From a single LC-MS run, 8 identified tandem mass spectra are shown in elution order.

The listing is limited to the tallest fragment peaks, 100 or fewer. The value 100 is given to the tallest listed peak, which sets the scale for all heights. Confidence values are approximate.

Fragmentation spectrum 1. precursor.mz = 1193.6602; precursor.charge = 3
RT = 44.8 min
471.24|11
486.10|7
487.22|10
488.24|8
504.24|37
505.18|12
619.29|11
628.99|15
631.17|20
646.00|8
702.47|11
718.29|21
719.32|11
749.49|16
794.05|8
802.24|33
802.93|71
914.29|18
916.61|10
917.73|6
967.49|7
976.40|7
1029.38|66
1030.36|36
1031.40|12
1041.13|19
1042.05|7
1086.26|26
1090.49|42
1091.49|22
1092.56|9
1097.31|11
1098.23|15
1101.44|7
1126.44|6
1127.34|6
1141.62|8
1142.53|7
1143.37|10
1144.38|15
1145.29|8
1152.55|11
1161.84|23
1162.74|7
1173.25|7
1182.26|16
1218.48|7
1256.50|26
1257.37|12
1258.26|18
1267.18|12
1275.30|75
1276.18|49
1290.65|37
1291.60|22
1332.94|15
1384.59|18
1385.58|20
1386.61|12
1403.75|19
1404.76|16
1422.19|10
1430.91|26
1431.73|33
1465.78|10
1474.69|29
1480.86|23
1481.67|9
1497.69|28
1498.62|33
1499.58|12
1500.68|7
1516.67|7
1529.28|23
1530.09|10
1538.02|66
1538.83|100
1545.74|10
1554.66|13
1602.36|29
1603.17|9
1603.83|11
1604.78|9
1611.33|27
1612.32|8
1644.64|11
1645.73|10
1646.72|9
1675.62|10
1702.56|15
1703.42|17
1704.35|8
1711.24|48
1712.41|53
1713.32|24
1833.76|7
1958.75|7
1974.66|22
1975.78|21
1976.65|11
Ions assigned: y2 +QK[+229.1629] 504.24 | y3 +D 619.29 | y4 +K[+229.1629] 976.40 | y5 +N 1090.49 | y7 +TV 1290.65 | y8 +L 1403.75 | y8++ 702.47 | y10 +SL 1603.83 | y10++ 802.24 | y13++ +TND 967.49 | y14++ +F 1041.13 | y16++ +QI 1161.84 | y18++ +NI 1275.30 | y19++ +D 1332.94 | y21++ +PV 1430.91 | y22++ +S 1474.69 | y23++ +C[+57.0215] 1554.66 | y24++ +L 1611.33 | b2 +[+229.1629]-QL 471.24 | b3 +C[+57.0215] 631.17 | b4 +S 718.29 | b6 +PV 914.29 | b7 +D 1029.38 | b8 +N 1143.37 | b9 +I 1256.50 | b10 +Q 1384.59 | b11 +I 1497.69 | b12 +F 1644.64 | b18++ 1144.38 | b23++ 1538.02 | y2-NH3 487.22 | y16-H2O++ 1152.55 | b8-NH3 1126.44 | y2 isotope 505.18 | b4 isotope 719.32 | b7 isotope 1030.36 | y5 isotope 1091.49 | b9 isotope 1257.37 | y7 isotope 1291.60 | b10 isotope 1385.58 | y8 isotope 1404.76 | b11 isotope 1498.62 | y10 isotope 1604.78 | b12 isotope 1645.73
Best candidate: [+229.1629]-QLC[+57.0215]SPVDNIQIFTNDSLLTVNK[+229.1629]DQK[+229.1629] at M+1, probability 90%; [+229.1629]-QLC[+57.0215]SPVDN[+0.9840]IQIFTNDSLLTVNK[+229.1629]DQK[+229.1629], probability 5%

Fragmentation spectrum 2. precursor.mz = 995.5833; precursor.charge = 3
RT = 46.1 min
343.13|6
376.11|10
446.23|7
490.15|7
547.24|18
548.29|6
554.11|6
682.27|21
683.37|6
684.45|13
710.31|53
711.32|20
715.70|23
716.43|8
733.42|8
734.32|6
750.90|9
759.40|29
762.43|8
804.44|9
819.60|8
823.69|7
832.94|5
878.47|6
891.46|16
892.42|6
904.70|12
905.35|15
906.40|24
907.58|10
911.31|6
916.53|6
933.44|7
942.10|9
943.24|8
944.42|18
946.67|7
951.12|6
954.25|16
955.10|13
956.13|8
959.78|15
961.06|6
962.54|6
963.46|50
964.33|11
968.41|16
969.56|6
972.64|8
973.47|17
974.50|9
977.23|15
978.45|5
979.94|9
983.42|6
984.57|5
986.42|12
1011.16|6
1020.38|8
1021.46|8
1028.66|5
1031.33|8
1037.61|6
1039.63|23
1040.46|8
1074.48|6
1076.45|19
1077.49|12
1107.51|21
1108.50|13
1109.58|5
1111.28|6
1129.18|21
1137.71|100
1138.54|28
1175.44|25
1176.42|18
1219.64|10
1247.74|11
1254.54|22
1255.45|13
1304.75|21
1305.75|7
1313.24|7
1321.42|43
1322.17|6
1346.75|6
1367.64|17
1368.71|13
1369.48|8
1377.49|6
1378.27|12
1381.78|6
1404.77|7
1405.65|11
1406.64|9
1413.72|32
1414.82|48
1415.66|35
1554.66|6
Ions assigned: y1 +K[+229.1629] 376.11 | y2 +K[+229.1629] 733.42 | y3 +A 804.44 | y4 +S 891.46 | y4++ 446.23 | y5 +E 1020.38 | y6 +S 1107.51 | y7 +F 1254.54 | y8 +L 1367.64 | y8++ 684.45 | y10++ +GV 762.43 | y11++ +N 819.60 | y13++ +GN 905.35 | y14++ +V 954.25 | y15++ +I 1011.16 | y16++ +G 1039.63 | y18++ +PV 1137.71 | y20++ +GY 1247.74 | y21++ +F 1321.42 | b1 +[+229.1629]-I 343.13 | b2 +F 490.15 | b3 +G 547.24 | b4 +Y 710.31 | b6 +PV 906.40 | b7 +G 963.46 | b8 +I 1076.45 | b9 +V 1175.44 | b11 +GN 1346.75 | b13++ +NG 759.40 | b21++ 1304.75 | y2-NH3 716.43 | b17-H2O++ 973.47 | a4 682.27 | b3 isotope 548.29 | b4 isotope 711.32 | y4 isotope 892.42 | b6 isotope 907.58 | b7 isotope 964.33 | b8 isotope 1077.49 | y6 isotope 1108.50 | b9 isotope 1176.42 | y7 isotope 1255.45 | y8 isotope 1368.71
Best candidate: [+229.1629]-IFGYPVGIVGNNGVLFSESAK[+229.1629]K[+229.1629] at M+1, probability 99%

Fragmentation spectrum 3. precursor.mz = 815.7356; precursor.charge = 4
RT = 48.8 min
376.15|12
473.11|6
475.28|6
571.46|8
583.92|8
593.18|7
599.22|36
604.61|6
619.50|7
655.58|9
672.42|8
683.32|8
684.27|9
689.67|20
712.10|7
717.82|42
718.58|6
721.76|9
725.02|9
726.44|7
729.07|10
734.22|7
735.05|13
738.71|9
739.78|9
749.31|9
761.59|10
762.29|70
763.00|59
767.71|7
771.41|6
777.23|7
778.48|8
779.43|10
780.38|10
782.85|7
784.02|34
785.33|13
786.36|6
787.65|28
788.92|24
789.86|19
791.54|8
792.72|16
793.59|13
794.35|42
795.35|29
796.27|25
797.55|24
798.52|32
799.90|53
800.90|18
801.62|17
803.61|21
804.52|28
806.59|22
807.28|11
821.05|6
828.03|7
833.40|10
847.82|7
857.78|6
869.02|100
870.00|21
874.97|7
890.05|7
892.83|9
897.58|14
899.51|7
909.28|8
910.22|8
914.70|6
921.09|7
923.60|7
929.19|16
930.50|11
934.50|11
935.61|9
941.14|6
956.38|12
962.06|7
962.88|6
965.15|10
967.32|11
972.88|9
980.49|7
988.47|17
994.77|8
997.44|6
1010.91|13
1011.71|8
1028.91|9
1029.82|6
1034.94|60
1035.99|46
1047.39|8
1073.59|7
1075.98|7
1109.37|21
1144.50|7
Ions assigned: y1 +K[+229.1629] 376.15 | y2 +V 475.28 | y10++ 762.29 | y12+++ +RN[+0.9840] 599.22 | y15++ +AID 1047.39 | b4 683.32 | b6 +II 909.28 | b7 +A 980.49 | b14++ 869.02 | y16+++ or b16+++ 717.82 | y8 or b8 1109.37
Best candidate: [+229.1629]-LNIIIIAEGAIDRN[+0.9840]GK[+229.1629]PISSSYVK[+229.1629], probability 90%

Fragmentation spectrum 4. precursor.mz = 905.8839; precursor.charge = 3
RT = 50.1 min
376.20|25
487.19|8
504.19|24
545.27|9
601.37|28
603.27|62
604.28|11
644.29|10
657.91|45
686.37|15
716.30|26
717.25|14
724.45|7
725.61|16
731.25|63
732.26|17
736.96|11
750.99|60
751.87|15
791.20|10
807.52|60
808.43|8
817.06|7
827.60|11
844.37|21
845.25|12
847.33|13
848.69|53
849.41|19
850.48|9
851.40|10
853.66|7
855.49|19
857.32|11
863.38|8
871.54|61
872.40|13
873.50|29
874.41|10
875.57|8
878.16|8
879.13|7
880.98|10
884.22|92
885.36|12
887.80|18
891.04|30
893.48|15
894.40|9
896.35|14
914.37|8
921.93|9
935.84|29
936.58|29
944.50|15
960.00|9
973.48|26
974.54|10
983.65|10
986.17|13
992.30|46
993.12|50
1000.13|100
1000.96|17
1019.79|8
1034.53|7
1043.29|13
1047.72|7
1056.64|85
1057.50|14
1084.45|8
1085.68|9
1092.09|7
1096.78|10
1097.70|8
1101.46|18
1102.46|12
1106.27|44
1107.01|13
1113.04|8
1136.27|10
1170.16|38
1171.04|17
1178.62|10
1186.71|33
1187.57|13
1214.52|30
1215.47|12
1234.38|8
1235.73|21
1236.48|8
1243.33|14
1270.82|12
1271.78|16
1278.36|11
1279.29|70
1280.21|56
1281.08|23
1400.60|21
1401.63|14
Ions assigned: y1 +K[+229.1629] 376.20 | y2 +Q 504.19 | y3 +V 603.27 | y4 +I 716.30 | y5 +Q 844.37 | y6 +E 973.48 | y7 +Q 1101.46 | y8 +L 1214.52 | y10 +GE 1400.60 | y13++ +K[+229.1629]LL 992.30 | y15++ +AD 1085.68 | y16++ +T 1136.27 | y17++ +T 1186.71 | b3 +[+229.1629]-LTT 545.27 | b5 +AD 731.25 | b7++ +K[+229.1629]L 601.37 | b8++ +L 657.91 | b9++ +G 686.37 | b10++ +E 750.99 | b11++ +L 807.52 | b12++ +Q 871.54 | b13++ +E 935.84 | b14++ +Q 1000.13 | b15++ +I 1056.64 | b16++ +V 1106.27 | b17++ +Q 1170.16 | y7-NH3 1084.45 | b15-H2O++ 1047.72 | y3 isotope 604.28 | y4 isotope 717.25 | b5 isotope 732.26 | y5 isotope 845.25 | y6 isotope 974.54 | y7 isotope 1102.46 | y8 isotope 1215.47 | y10 isotope 1401.63
Best candidate: [+229.1629]-LTTADK[+229.1629]LLGELQEQIVQK[+229.1629] at M+1, probability 99%

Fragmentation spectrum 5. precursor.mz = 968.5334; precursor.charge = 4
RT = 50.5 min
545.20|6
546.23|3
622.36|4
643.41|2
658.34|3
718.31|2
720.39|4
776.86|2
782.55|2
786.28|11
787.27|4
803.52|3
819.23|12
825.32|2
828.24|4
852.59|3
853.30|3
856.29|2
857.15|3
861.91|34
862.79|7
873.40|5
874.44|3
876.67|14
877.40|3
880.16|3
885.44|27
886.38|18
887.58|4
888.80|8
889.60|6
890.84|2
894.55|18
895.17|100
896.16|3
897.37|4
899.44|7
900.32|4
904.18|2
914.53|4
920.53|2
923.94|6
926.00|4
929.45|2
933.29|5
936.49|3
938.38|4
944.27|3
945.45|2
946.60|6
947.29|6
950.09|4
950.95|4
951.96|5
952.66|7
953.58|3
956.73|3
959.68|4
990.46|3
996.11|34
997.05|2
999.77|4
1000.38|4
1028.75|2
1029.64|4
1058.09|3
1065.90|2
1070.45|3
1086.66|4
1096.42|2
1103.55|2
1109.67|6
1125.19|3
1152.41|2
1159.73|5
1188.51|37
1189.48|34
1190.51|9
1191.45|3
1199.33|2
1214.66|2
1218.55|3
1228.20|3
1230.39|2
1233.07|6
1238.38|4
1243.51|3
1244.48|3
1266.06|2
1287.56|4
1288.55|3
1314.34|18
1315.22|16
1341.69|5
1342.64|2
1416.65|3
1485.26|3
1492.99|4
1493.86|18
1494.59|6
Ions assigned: y7 873.40 | y10 +PFA 1188.51 | y11 +V 1287.56 | y21++ 1314.34 | y21+++ 876.67 | y24+++ +PNF 996.11 | b3 +[+229.1629]-SLD 545.20 | b4 +I 658.34 | b5 +Q 786.28 | b6 +V 885.44 | b8 +PN 1096.42 | b9 +F 1243.51 | b18+++ 819.23 | b19+++ +Q 861.91 | b20+++ +V 895.17 | b20-H2O+++ 888.80 | b5 isotope 787.27 | y7 isotope 874.44 | b6 isotope 886.38 | y10 isotope 1189.48 | y11 isotope 1288.55
Best candidate: [+229.1629]-SLDIQVPNFPADETK[+229.1629]GFHQVPFAPIVFIER at M+1, probability 90%; [+229.1629]-SLDIQVPNFPADETK[+229.1629]GFHQ[+0.9840]VPFAPIVFIER, probability 10%

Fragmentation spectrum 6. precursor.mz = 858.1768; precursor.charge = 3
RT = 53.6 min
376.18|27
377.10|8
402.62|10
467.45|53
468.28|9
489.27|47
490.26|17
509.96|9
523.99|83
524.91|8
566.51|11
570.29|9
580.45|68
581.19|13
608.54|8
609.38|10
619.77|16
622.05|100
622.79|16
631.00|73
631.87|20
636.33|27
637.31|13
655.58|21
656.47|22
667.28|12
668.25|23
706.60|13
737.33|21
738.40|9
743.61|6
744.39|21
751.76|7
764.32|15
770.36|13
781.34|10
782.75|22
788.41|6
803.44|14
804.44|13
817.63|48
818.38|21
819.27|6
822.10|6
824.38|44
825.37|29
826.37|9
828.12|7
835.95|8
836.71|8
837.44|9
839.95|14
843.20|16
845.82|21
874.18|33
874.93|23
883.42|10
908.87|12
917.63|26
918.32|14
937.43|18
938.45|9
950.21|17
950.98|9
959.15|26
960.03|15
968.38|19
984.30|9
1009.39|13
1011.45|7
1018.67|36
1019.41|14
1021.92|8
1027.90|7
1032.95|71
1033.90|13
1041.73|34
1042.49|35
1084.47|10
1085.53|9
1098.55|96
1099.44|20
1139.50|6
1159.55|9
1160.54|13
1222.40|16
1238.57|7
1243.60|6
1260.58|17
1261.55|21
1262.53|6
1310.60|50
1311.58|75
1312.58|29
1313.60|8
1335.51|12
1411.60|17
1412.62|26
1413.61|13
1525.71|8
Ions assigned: y1 +K[+229.1629] 376.18 | y2 +I 489.27 | y3 +F 636.33 | y4 +T 737.33 | y5 +S 824.38 | y6 +I 937.43 | y7 +F 1084.47 | y9 +PE 1310.60 | y10++ +T 706.60 | b4 667.28 | b5++ +H 402.62 | b6++ +E 467.45 | b7++ +L 523.99 | b8 +I 1159.55 | b8++ 580.45 | b9 +T 1260.58 | b9++ 631.00 | b11++ +PE 744.39 | b12++ +F 817.63 | b13++ +I 874.18 | b14++ +S 917.63 | b16++ +TF 1041.73 | b17++ +I 1098.55 | b9-NH3 1243.60 | y1 isotope 377.10 | y2 isotope 490.26 | y3 isotope 637.31 | y4 isotope 738.40 | y5 isotope 825.37 | y6 isotope 938.45
Best candidate: [+229.1629]-NLPLHELITPEFISTFIK[+229.1629] at M+2, probability 99%

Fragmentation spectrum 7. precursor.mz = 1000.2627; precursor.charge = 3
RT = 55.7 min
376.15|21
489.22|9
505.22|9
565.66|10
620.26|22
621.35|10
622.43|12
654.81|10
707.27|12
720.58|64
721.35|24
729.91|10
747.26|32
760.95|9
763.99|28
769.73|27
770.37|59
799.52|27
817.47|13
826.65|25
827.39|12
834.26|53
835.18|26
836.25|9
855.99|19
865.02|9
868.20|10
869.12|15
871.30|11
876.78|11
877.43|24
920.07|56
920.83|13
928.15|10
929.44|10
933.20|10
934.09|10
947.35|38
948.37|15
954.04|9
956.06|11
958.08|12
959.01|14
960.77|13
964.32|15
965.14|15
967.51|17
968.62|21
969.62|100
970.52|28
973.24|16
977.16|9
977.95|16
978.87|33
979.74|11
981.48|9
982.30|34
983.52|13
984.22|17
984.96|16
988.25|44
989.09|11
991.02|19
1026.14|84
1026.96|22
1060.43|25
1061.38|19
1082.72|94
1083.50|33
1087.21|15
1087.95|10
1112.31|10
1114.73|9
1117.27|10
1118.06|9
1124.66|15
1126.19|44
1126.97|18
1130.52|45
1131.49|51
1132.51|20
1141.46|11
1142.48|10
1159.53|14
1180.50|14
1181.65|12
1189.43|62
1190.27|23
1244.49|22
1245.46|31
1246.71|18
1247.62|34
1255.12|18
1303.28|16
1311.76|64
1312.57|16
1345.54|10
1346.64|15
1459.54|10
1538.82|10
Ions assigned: y1 +K[+229.1629] 376.15 | y2 +E 505.22 | y4 +NQ 747.26 | y5 +S 834.26 | y6 +I 947.35 | y7 +L 1060.43 | y8 +V 1159.53 | y16++ 977.95 | b9++ 707.27 | b10++ +I 763.99 | b11++ +A 799.52 | b12++ +L 855.99 | b13++ +Q 920.07 | b14++ +V 969.62 | b15++ +L 1026.14 | b16++ +I 1082.72 | b17++ +S 1126.19 | b19++ +NQ 1247.62 | b20++ +E 1311.76 | y5 isotope 835.18 | y6 isotope 948.37 | y7 isotope 1061.38
Best candidate: [+229.1629]-EMPVK[+229.1629]VEAAIALQVLISNQEK[+229.1629] at M+1, probability 99%

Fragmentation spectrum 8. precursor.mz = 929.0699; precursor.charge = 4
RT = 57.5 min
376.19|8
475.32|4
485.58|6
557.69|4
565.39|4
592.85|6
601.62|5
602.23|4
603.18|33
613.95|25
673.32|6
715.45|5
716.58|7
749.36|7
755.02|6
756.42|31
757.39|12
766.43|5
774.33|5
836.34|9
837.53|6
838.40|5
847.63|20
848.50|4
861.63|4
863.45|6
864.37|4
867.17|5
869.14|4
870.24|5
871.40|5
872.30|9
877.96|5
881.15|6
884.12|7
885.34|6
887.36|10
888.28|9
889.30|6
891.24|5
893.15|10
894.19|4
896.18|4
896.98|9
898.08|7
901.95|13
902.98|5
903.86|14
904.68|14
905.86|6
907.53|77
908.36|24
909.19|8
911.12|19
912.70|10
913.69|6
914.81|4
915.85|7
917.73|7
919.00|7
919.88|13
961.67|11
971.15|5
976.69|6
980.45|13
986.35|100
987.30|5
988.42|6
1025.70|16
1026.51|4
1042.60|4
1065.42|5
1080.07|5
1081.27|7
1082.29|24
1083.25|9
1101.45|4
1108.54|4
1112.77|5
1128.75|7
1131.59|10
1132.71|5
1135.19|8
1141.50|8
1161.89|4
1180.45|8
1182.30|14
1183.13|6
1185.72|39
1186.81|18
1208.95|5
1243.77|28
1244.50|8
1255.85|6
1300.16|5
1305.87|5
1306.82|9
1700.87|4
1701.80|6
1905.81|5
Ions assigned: y1 +K[+229.1629] 376.19 | y2 +V 475.32 | y5 +PAI 756.42 | y7++ +LK[+229.1629] 613.95 | y11++ 847.63 | y13++ +DI 961.67 | y14++ +Q 1025.70 | y15++ +L 1082.29 | y16++ +V 1131.59 | y17++ +T 1182.30 | y18++ +F 1255.85 | b4 673.32 | b5 +T 774.33 | b6 +L 887.36 | b7 +T 988.42 | b14++ 896.18 | b20++ 1243.77 | b21++ +L 1300.16 | b22+++ +K[+229.1629] 986.35 | y7-H2O 1208.95 | y22+++ or b22-H2O+++ 980.45 | b9-NH3 or b19++ 1185.72 | y5 isotope 757.39
Best candidate: [+229.1629]-VTNETLTLTFTVLQDIPVRDLK[+229.1629]PAIVK[+229.1629] at M+1, probability 99%

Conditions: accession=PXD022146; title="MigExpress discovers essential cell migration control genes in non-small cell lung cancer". The sample was obtained from Homo sapiens. Proteomes of 54 non-small cell lung cancer cell lines, classed by measured migration speed, were profiled to find genes whose expression differs between fast- and slow-migrating cells. Cell lines were multiplexed with TMT10plex together with a pooled reference, and each plex was fractionated before LC-MS. Sample conditions: material: cultured cells (cell lysate); medium: RPMI with 10% FBS. Digestion was done with trypsin. Setup: Orbitrap Fusion Lumos, CID. Fragment masses are of low resolution, good to about 0.5 m/z.